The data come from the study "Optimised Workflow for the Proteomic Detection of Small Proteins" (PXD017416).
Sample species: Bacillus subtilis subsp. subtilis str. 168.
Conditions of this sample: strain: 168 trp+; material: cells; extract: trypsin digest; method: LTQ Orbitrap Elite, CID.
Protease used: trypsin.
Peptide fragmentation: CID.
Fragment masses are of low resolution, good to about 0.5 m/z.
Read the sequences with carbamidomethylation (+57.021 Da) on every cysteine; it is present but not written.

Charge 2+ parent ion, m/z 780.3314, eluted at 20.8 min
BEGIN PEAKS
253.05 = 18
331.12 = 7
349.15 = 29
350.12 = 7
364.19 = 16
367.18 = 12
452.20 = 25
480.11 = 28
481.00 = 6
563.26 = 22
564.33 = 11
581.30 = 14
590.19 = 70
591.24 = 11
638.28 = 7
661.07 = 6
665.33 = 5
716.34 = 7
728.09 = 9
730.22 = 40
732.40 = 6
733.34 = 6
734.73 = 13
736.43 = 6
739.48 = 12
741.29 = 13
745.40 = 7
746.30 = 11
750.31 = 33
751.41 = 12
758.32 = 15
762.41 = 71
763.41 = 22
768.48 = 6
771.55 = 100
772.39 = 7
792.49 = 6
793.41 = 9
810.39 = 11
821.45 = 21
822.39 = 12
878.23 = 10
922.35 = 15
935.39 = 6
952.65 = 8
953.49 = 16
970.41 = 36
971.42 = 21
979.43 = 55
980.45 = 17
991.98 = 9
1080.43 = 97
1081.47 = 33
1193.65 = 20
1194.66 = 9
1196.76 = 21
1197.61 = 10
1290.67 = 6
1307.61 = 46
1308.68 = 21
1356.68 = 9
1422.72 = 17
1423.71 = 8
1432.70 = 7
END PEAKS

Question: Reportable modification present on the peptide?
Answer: No, nothing to report.

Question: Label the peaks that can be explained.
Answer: 771.55 precursor-H2O²⁺ | 1080.43 y(10) | 590.19 y(5) | 979.43 y(9) | 1307.61 y(12) | 970.41 b(9) | 750.31 y(6) | 1081.47 y(10) isotope | 349.15 b(3)-H2O | 480.11 b(4) | 452.20 a(4) | 563.26 b(5)-H2O | 971.42 b(9) isotope | 1308.68 y(12) isotope | 821.45 y(7) | 1196.76 b(11) | 1193.65 y(11) | 253.05 b(2) | 1422.72 y(13) | 980.45 y(9) isotope | 364.19 y(3) | 953.49 b(9)-NH3 | 922.35 y(8) | 581.30 b(5) | 367.18 b(3) | 739.48 b(7) | 751.41 y(6) isotope | 822.39 y(7) isotope | 591.24 y(5) isotope | 810.39 b(8) | 1197.61 b(11) isotope | 1356.68 b(12) | 1194.66 y(11) isotope | 793.41 b(8)-NH3 | 1423.71 y(13) isotope | 638.28 b(6) | 1290.67 y(12)-NH3 | 733.34 y(6)-NH3 | 792.49 b(8)-H2O | 481.00 b(4) isotope | 732.40 y(6)-H2O

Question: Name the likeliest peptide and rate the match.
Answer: HDNITGTACPECGK [confident]